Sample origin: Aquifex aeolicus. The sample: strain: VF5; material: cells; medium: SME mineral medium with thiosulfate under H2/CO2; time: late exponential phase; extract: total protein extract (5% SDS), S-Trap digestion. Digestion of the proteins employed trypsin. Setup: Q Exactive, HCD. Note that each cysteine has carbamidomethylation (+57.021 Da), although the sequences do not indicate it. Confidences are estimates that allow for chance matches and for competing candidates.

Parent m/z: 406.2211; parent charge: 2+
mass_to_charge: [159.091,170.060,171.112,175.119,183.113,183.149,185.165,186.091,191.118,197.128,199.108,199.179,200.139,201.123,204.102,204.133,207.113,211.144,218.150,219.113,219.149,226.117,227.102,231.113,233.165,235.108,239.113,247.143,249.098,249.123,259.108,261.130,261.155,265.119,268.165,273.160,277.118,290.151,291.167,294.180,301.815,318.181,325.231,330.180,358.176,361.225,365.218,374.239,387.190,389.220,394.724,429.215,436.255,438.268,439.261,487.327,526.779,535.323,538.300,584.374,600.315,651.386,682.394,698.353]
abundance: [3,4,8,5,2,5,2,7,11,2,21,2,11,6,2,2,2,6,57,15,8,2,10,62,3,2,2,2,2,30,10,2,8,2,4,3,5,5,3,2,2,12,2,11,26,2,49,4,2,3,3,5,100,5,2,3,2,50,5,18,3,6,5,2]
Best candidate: EFVAFAK
ID confidence: 0.99
Modifications: none | Molecular formula: C40H58N8O10 | Matched intensity: 64% | Cleavages seen: 5 of 6 | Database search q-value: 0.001 | From protein: Peroxiredoxin (aq_858, O67024) | Position in protein: 52-58 | Protein's organism: Aquifex aeolicus | Precursor neutral mass: 810.428 Da | Cleavage: one end was not made by the enzyme
Peaks accounted for:
  436.255 y4
  218.150 y2
  535.323 y5
  365.218 y3
  249.123 a2
  358.176 b3-H2O
  219.113 internal-AF
  318.181 internal-FVA
  191.118 internal-AF-CO
  200.139 y2-H2O
  259.108 b2-H2O
  219.149 internal-FV-CO
  171.112 internal-VA
  201.123 y2-NH3
  277.118 b2
  682.394 y6
  429.215 b4-H2O
  290.151 internal-AFA
  268.165 y5++
  389.220 internal-VAFA
  247.143 internal-FV